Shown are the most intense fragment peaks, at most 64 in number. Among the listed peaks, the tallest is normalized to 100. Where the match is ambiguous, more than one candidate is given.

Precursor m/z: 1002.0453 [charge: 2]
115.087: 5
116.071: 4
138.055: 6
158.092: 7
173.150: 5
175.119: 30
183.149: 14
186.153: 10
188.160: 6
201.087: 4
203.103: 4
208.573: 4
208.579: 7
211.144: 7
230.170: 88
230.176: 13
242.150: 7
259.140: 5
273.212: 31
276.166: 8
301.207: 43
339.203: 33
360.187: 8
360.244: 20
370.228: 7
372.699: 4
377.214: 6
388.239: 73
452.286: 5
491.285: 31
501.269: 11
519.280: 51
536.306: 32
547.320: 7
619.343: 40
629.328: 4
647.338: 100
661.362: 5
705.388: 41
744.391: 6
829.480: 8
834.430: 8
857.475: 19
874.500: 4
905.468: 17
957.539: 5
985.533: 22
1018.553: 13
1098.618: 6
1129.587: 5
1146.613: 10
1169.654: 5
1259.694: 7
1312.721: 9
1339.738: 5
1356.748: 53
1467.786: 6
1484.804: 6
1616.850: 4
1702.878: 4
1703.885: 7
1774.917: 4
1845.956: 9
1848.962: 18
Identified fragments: 158.092 [y1-NH3]; 175.119 [y1]; 183.149 [internal PI-CO]; 201.087 [internal AE]; 203.103 [internal TT]; 211.144 [internal PI]; 230.170 [whole tag]; 242.150 [internal IQ]; 259.140 [y2-NH3]; 273.212 [a1]; 276.166 [y2]; 301.207 [b1]; 339.203 [internal QPI]; 360.187 [y3-NH3]; 360.244 [a2]; 370.228 [b2-H2O]; 377.214 [y3]; 388.239 [b2]; 452.286 [internal PIQI]; 491.285 [a3]; 501.269 [b3-H2O]; 519.280 [b3]; 547.320 [y5]; 619.343 [a4]; 629.328 [b4-H2O]; 647.338 [b4]; 705.388 [y7]; 744.391 [b5]; 829.480 [a6]; 834.430 [y8]; 857.475 [b6]; 905.468 [y9]; 957.539 [a7]; 985.533 [b7]; 1018.553 [y10]; 1098.618 [b8]; 1129.587 [y11-NH3]; 1146.613 [y11]; 1169.654 [b9]; 1259.694 [y12]; 1356.748 [y13]; 1467.786 [y14-NH3]; 1484.804 [y14]; 1702.878 [y16]; 1703.885 [y16 isotope]
Best hit: [+229.1629]-ASMQPIQIAEGTGITTR
Estimated confidence: 99%
Close rivals: n/a
Elemental formula: C82[13C]4H148N23[15N]O28S; Precursor mass error: +2.0 ppm; Share of listed intensity explained: 85%; Bonds covered: 14 of 16; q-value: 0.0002; Source protein: Nuclear mitotic apparatus protein 1 (NUMA1, Q14980); Location: 1968-1984; Species: Homo sapiens; Precursor neutral mass: 2002.076 Da; Residues the ladder does not order: G11-T12, G13-I14

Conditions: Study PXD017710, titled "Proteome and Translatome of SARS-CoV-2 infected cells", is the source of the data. organism=Homo sapiens. The sample: run type: fraction series; material: cells; fraction: 5. The proteins were cleaved with trypsin. Fragmentation: HCD; instrument: Q Exactive HF.